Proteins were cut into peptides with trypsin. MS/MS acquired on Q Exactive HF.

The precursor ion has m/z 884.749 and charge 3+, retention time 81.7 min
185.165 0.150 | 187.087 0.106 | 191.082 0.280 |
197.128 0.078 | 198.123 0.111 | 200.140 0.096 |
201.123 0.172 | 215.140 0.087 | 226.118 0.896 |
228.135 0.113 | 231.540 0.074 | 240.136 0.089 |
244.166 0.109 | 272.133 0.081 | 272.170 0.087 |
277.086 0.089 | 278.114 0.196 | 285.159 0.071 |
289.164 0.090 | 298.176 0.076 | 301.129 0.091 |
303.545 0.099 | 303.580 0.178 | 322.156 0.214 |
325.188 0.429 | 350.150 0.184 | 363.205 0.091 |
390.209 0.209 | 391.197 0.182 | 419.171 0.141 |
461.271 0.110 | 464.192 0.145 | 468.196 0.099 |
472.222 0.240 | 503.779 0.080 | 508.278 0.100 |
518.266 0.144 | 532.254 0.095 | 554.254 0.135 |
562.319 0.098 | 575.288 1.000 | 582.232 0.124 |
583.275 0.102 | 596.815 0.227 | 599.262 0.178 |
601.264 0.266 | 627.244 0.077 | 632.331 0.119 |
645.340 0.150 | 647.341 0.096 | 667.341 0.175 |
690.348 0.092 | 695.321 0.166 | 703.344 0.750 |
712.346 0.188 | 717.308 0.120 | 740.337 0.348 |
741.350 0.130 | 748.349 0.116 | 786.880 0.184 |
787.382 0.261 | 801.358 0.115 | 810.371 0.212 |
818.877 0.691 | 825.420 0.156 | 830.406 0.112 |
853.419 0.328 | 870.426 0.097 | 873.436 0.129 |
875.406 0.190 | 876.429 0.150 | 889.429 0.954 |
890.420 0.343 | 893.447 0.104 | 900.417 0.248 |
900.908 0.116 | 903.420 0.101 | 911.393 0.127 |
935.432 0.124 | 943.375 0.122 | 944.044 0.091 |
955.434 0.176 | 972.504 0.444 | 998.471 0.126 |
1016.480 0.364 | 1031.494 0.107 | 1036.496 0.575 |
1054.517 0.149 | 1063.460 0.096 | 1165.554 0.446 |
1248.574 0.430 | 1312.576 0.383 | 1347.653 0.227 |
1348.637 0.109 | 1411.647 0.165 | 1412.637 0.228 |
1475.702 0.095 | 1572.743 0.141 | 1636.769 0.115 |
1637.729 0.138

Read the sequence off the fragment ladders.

The precursor at m/z 884.749 with charge 3+ has a neutral mass of 2651.225 Da.

y ions in order from the C-terminus, measured from water plus a proton (19.018):
y2 289.164: +270.146 = a gap (could be N + R, in either order)
y3 390.209: +101.045 = T
y4 518.266: +128.057 = Q
y5 575.288: +57.022 = G
y6 703.344: +128.056 = Q
y7 889.429: +186.085 = W
y8 1036.496: +147.067 = F
y9 1165.554: +129.058 = E
y10 1312.576: +147.022 = M(+15.99)
y11 1411.647: +99.071 = V
y13 1636.769: +225.122 = a gap (could be P + Q, in either order)
Final y -> MH+: 1015.46 = a gap that this step does not resolve

b ions, from the N-terminus, starting at a proton (1.007):
b2 350.150: +349.143 = a gap (could be W + Y, in either order)
b? 464.192: +114.042 = a gap consistent with N, or G + G
b? 627.244: +163.052 = Y
b? 740.337: +113.093 = L/I
b? 853.419: +113.082 = L/I
b? 1016.480: +163.061 = Y

Together the steps give <gap 349.143><gap 114.042>YLLY<gap 225.122>VM(ox)EFWQGQT<gap 270.146>, with each open stretch written as its mass. I and L are not distinguished.

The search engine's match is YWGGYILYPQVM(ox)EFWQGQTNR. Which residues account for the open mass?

349.143: YW, 349.143 by calculation
114.042: GG, 114.043 by calculation
225.122: PQ, 225.111 by calculation
270.146: NR, 270.144 by calculation
Whole peptide: calculated 2651.227 Da, measured 2651.225.

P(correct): 99%
Peaks accounted for: 289.16 y2; 390.21 y3; 518.27 y4; 575.29 y5; 703.34 y6; 889.43 y7; 1036.50 y8; 1165.55 y9; 583.28 y9^2+; 1312.58 y10; 1411.65 y11; 1636.77 y13; 818.88 y13^2+; 900.42 y14^2+; 350.15 b2; 464.19 b4; 627.24 b5; 740.34 b6; 853.42 b7; 1016.48 b8; 272.13 y2-NH3; 1248.57 y10-CH4SO; 1475.70 y12-CH4SO; 786.88 y13-CH4SO^2+; 810.37 y13-NH3^2+; 998.47 b8-H2O; 322.16 a2; 599.26 a5; 712.35 a6; 278.11 internal GGY; 301.13 internal WGG; 325.19 internal PQV; 391.20 internal GGYI; 472.22 internal PQVM(ox); 601.26 internal PQVM(ox)E; 787.38 y13-CH4SO^2+ M+1